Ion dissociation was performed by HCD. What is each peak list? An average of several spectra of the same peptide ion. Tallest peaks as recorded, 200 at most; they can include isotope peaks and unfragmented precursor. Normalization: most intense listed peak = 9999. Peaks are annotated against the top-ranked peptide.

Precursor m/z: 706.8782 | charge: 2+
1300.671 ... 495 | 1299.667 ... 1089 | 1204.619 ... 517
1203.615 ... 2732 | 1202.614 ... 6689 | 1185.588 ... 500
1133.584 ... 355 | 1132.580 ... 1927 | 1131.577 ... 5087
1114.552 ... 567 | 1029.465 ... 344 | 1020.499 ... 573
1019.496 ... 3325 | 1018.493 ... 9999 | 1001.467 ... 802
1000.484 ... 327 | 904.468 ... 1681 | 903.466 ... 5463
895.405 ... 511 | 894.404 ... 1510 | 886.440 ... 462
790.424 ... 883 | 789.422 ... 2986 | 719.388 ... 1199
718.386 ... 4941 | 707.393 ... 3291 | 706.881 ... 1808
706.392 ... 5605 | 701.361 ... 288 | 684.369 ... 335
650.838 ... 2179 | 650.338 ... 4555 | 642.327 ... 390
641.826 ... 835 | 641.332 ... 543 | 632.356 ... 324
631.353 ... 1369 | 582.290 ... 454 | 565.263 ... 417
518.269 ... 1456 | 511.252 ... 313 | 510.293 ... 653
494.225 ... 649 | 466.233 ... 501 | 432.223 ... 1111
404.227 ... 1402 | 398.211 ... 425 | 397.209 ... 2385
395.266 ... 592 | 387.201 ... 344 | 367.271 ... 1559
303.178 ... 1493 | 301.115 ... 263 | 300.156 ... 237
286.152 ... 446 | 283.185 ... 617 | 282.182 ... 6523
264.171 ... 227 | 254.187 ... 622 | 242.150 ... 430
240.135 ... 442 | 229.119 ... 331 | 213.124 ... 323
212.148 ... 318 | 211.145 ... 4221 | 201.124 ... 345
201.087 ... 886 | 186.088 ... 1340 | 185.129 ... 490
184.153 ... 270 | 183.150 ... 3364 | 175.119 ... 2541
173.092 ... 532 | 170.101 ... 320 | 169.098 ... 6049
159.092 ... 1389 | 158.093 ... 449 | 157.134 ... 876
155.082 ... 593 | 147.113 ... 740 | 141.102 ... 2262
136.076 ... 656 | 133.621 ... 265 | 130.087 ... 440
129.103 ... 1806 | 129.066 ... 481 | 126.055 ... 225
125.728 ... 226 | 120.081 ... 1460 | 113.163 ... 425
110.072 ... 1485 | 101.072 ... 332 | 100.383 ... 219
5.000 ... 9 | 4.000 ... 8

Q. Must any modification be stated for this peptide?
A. The answer is no.

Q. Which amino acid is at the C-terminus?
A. Arginine, symbol R.

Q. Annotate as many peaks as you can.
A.
175.12	y1
303.18	y2
404.23	y3
518.27	y4
631.35	y5
718.39	y6
789.42	y7
903.47	y8
1018.49	y9
1131.58	y10
1202.61	y11
1299.67	y12
650.34	y12^2
211.15	b2
282.18	b3
395.27	b4
510.29	b5
158.09	y1-NH3
286.15	y2-NH3
387.20	y3-NH3
701.36	y6-NH3
886.44	y8-NH3
1000.48	y9-H2O
1001.47	y9-NH3
1114.55	y10-NH3
1185.59	y11-NH3
641.33	y12-H2O^2
641.83	y12-NH3^2
264.17	b3-H2O
183.15	a2
254.19	a3
367.27	a4
706.88	p^2
141.10	int. PA-CO
157.13	int. AI-CO
169.10	int. PA
185.13	int. AI
186.09	int. NA
201.12	int. SL
229.12	int. ID
300.16	int. AID
301.12	int. DNA
397.21	int. PAID
511.25	int. PAIDN
582.29	int. PAIDNA
101.07	imm Q
170.10	int. PA 13C
184.15	a2 13C
212.15	b2 13C
283.19	b3 13C
398.21	int. PAID 13C
632.36	y5 13C
642.33	y12-NH3^2 13C
650.84	y12^2 13C
719.39	y6 13C
790.42	y7 13C
904.47	y8 13C
1019.50	y9 13C
1020.50	y9 13C2
1132.58	y10 13C
1133.58	y10 13C2
1203.62	y11 13C
1204.62	y11 13C2
1300.67	y12 13C

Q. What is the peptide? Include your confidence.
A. LPAIDNASLNTQR [0.99]

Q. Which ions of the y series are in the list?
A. y1, y2, y3, y4, y5, y6, y7, y8, y9, y10, y11 and y12.

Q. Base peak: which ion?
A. The peak at m/z 1018.493 is assigned to y9, which represents the last 9 residues (DNASLNTQR), charge 1+.

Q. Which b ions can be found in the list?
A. b2, b3, b4 and b5.

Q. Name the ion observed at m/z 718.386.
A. The ion y6 gives the peak at m/z 718.386; it corresponds to the last 6 residues (SLNTQR), charge 1+.